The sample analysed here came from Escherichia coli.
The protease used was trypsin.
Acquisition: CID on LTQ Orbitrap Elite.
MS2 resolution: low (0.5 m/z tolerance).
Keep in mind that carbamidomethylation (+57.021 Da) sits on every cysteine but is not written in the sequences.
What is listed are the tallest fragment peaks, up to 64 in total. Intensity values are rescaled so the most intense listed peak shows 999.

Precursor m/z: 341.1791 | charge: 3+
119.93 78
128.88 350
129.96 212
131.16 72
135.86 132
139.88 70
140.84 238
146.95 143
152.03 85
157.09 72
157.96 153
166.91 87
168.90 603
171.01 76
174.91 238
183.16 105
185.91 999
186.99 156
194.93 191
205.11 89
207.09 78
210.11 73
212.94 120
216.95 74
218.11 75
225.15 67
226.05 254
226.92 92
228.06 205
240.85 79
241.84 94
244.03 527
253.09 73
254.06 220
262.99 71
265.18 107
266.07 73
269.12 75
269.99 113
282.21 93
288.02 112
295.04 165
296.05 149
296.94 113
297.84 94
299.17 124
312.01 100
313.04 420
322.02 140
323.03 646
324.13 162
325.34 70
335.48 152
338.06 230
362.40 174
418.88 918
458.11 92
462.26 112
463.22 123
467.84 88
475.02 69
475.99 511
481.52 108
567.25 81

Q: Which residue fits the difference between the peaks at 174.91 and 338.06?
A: Gap: 163.15 | Match: tyrosine (Y) | Residue mass: 163.06

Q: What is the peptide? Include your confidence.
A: ANLRDNYR (very high, 99%)

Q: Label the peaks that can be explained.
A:
* 174.91 = y1
* 338.06 = y2
* 567.25 = y4
* 362.40 = y5++
* 418.88 = y6++
* 475.99 = y7++
* 185.91 = b2
* 299.17 = b3
* 228.06 = b4++
* 157.96 = a2 or y1-NH3
* 135.86 = immonium Y

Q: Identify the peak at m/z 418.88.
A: The peak at m/z 418.88 belongs to y6++, i.e. the last 6 residues (LRDNYR), charge 2+.

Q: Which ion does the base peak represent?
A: m/z 185.91 is identified as b2, representing the first 2 residues (AN), charge 1+.

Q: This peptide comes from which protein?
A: Maltoporin (lamB, Q8X5W7), residues 221 to 228.